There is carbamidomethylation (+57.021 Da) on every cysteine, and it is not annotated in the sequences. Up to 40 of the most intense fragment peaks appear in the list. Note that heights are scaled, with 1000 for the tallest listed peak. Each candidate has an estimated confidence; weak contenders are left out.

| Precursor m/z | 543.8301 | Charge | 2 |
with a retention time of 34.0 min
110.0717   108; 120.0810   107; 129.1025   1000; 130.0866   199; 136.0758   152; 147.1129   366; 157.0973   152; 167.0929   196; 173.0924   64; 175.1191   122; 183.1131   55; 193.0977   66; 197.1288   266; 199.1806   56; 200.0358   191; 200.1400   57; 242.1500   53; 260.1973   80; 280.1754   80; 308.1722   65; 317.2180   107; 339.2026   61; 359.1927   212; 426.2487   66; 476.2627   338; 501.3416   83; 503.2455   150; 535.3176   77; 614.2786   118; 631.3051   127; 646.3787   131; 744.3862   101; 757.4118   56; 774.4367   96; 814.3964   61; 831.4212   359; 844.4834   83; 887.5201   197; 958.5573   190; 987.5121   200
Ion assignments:
y1 +K: 147.1129
y2 +L: 260.1973
y3 +G: 317.2180
y5^2 +LE: 280.1754
y6 +S: 646.3787
y7 +Q: 774.4367
y8 +L: 887.5201
y9 +A: 958.5573
b2 +KA: 200.1400
y1-H2O: 129.1025
y1-NH3: 130.0866
y7-NH3: 757.4118
b2-NH3: 183.1131
parent-NH3^2: 535.3176
Peptide: KALQSLEGLK, firm
Molecular formula: C48H87N13O15 | Calculated mass: 1085.6445 Da | Precursor mass error: +1.1 ppm | Share of listed intensity explained: 43% | Stretches of unproven order: L6-E7

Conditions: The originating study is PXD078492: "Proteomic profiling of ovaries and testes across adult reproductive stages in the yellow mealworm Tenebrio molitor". Species sampled: Tenebrio molitor. Recorded for this sample: material: ovary; time: 1 days post-eclosion. Enzyme used for proteolysis: trypsin. Mass spectrometer: Q Exactive HF. Fragmentation method: HCD.